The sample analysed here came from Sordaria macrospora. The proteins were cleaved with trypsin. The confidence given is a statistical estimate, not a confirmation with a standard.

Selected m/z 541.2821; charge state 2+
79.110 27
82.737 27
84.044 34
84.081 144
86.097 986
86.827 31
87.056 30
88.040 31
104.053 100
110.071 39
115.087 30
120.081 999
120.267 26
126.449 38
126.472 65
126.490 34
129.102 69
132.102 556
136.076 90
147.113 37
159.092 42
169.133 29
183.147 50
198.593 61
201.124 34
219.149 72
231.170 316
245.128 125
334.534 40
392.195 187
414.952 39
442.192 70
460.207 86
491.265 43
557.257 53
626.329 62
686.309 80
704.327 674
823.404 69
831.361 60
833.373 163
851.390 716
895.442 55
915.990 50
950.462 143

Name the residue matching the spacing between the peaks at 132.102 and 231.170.
Difference 99.068, in line with valine (V) (residue mass 99.068).

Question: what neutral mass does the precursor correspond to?
1080.550 Da, where the mass equals 2 times (m/z − 1.00728).

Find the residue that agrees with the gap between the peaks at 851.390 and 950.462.
That is a gap of 99.072, so it matches valine (V) (residue mass 99.068).

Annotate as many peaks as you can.
120.08 = Imm-F, 86.10 = Imm-L/I, 851.39 = b7, 704.33 = b6, 132.10 = y1, 231.17 = y2, 392.20 = int. PFF, 833.37 = b7-H2O, 84.08 = Imm-K-NH3, 950.46 = b8, 245.13 = int. PF, 460.21 = b4, 686.31 = b6-H2O, 442.19 = b4-H2O, 823.40 = a7, 557.26 = b5, 491.27 = int. PFFV, 88.04 = Imm-D

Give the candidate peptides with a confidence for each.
{"KDDTPFFVL": "99%"}

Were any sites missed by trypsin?
1 missed, following K1.

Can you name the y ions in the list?
y1 and y2.

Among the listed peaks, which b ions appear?
b4, b5, b6, b7 and b8.